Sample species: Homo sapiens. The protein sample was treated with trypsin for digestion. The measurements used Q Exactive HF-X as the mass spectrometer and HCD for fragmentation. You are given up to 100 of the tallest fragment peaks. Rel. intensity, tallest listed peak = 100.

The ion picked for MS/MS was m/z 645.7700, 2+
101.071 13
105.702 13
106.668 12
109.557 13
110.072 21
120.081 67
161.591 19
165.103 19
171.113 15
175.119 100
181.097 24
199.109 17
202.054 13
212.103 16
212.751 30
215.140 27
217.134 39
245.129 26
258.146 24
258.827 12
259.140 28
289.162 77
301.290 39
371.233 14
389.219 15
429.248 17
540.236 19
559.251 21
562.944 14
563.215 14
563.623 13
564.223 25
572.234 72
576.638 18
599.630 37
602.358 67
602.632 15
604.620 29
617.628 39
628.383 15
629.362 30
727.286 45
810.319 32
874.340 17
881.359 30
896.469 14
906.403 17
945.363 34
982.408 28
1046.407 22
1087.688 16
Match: FPTAM[+15.9949]YC[+57.0215]DNR (confident)
Mods: oxidation on M5 and carbamidomethylation on C7 | Elemental formula: C54H79N15O18S2 | Precursor mass error: +6.6 ppm | Cleavages seen: 7 of 9 | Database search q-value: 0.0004 | Source protein: Fibromodulin (FMOD, Q06828) | Organism: Homo sapiens | Measured neutral mass: 1289.525 Da | Specificity: one end was not made by the enzyme
Annotated peaks:
y1 175.12
y2 289.16
y9²⁺ 572.23
Imm-F 120.08
y5 727.29
a2 217.13
y7 945.36
y6-CH4SO 810.32
y7-CH4SO 881.36
y8-CH4SO 982.41
b2 245.13
y4 564.22
y8 1046.41
y9-CH4SO²⁺ 540.24